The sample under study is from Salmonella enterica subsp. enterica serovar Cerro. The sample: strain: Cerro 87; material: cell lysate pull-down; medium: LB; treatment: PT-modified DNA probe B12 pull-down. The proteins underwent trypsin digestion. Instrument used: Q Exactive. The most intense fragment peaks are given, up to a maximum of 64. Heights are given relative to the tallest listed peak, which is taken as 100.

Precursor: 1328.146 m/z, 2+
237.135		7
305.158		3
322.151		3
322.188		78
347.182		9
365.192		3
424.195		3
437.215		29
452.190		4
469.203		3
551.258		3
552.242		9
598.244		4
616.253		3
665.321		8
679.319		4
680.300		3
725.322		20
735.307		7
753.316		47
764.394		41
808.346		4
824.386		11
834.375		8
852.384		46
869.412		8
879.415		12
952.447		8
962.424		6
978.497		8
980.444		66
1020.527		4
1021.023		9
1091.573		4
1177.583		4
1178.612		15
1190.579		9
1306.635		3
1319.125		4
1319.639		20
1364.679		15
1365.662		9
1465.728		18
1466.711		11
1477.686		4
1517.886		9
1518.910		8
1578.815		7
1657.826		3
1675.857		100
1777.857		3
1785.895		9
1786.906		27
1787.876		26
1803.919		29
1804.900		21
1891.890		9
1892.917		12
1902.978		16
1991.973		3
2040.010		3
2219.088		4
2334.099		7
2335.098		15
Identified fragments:
y15: 1675.857
y2: 322.188
b10: 980.444
b8: 753.316
b9: 852.384
y6: 764.394
y16: 1803.919
y3: 437.215
y16-NH3: 1786.906
parent-NH3 2+: 1319.639
a8: 725.322
y13: 1465.728
y17: 1902.978
y12: 1364.679
b23 M+1: 2335.098
y10: 1178.612
y7: 879.415
a9: 824.386
y16-H2O: 1785.895
b19: 1891.890
y18 2+ M+1: 1021.023
y4: 552.242
b12: 1190.579
y5: 665.321
y8: 978.497
b9-H2O: 834.375
a10: 952.447
b8-H2O: 735.307
b23: 2334.099
int HV: 237.135
y14: 1578.815
b10-H2O: 962.424
b7-H2O: 598.244
b15: 1477.686
b22: 2219.088
parent-H2O 2+: 1319.125
y22 2+: 1177.583
y18 2+: 1020.527
y9: 1091.573
int HVQ: 365.192
y18: 2040.010
b7: 616.253
b6-H2O: 469.203
y15-H2O: 1657.826
y2-NH3: 305.158
Peptide candidates:
1) TAEGGAEHVQPITGESIVDVLDDFR	near certain, 99%
PTMs: none
Molecular formula: C114H179N31O42
Calculated mass: 2654.2824 Da
Intensity explained: 84%
Backbone bonds with an ion: 17 of 24
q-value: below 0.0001
Order not shown by the fragments: T1-E3, G4-E7, G14-E15, F24-R25